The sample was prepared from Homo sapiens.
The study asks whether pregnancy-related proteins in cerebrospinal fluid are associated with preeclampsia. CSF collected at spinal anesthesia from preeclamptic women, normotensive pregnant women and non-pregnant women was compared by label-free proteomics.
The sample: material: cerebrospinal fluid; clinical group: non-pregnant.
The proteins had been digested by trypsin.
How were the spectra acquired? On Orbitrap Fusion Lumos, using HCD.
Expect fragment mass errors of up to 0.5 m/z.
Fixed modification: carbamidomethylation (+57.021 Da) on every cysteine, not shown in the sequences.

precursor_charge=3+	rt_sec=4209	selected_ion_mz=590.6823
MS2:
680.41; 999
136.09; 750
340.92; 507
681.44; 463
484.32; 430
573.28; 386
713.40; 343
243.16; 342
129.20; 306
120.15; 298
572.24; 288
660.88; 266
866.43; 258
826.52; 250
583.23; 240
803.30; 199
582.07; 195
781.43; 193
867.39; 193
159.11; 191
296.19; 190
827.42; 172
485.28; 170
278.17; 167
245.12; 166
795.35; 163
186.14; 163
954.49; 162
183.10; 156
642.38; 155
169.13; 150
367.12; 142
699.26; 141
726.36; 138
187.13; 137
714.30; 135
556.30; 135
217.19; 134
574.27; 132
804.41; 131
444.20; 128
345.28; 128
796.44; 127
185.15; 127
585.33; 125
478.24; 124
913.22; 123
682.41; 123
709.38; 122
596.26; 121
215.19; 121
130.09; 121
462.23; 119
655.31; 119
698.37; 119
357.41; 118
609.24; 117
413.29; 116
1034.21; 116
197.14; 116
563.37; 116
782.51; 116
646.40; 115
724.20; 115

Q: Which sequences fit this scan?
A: PFVQGLALYTPVVLPR
P(correct): 99%

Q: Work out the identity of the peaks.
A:
y4 484.32
y4^2 243.16
y6 680.41
y6^2 340.92
y7 781.43
b2 245.12
b6 642.38
b7 713.40
b8 826.52
a2 217.19
a4 444.20
Imm-F 120.15
Imm-Y 136.09
y4 isotope 485.28
y6 isotope 681.44
b7 isotope 714.30
y7 isotope 782.51
b8 isotope 827.42

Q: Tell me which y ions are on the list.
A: y4, y6 and y7.

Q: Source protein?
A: Angiotensinogen (AGT, P01019), residues 213 to 228.

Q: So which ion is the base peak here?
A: Ion y6 is the peak at m/z 680.41: the last 6 residues (PVVLPR), charge 1+.

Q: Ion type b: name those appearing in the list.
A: b2, b6, b7 and b8.